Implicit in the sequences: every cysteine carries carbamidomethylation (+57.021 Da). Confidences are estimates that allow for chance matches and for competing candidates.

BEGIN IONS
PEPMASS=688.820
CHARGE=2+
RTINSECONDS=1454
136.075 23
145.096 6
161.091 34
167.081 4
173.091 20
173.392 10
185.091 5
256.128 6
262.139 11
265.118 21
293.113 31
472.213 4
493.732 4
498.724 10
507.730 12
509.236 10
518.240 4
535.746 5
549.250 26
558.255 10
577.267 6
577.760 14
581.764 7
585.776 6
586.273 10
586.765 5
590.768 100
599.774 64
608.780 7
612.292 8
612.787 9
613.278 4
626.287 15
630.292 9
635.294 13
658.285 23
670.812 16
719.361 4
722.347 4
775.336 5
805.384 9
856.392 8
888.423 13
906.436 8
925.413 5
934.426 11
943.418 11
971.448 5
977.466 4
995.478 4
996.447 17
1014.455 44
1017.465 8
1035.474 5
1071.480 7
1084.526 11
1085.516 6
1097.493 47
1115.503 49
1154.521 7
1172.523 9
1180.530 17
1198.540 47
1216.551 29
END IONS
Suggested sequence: YEIDHPTSATTAA (99%)
Modified residues: none | Molecular formula: C59H89N15O23 | Intensity explained: 62% | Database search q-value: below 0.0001 | Protein match: Uncharacterized protein (FEAC_00890, A0A0D8FYY8) | Residues: 50-62 | Species: Ferrimicrobium acidiphilum | Termini: one end was not made by the enzyme | Order not shown by the fragments: Y1-E2, D4-H5, P6-T7
Peak annotations: 136.08 Imm-Y; 145.10 internal AT-CO; 161.09 y2; 173.09 internal AT; 262.14 y3; 265.12 a2; 293.11 b2; 472.21 b8^2+; 498.72 b9-H2O^2+; 507.73 b9^2+; 549.25 b10-H2O^2+; 558.26 b10^2+; 599.77 b11-H2O^2+; 608.78 b11^2+; 630.29 a5; 635.29 b12-H2O^2+; 658.29 b5; 719.36 y8; 856.39 b7; 925.41 b8-H2O; 943.42 b8; 971.45 y10; 996.45 b9-H2O; 1014.46 b9; 1084.53 y11; 1097.49 b10-H2O; 1115.50 b10; 1198.54 b11-H2O; 1216.55 b11

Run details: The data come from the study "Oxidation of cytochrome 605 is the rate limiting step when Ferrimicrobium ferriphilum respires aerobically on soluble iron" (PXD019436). The biological source of the sample is Ferrimicrobium acidiphilum DSM 19497. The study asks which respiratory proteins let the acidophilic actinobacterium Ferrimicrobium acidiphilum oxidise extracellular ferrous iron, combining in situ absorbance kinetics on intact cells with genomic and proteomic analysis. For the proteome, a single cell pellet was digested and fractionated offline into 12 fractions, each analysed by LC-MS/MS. Conditions of this sample: run type: fraction series; strain: DSM 19497; material: cells; fraction: basic reverse phase fraction 04. The enzyme used for digestion was trypsin. Instrument used: Orbitrap Fusion. Fragmentation used: HCD.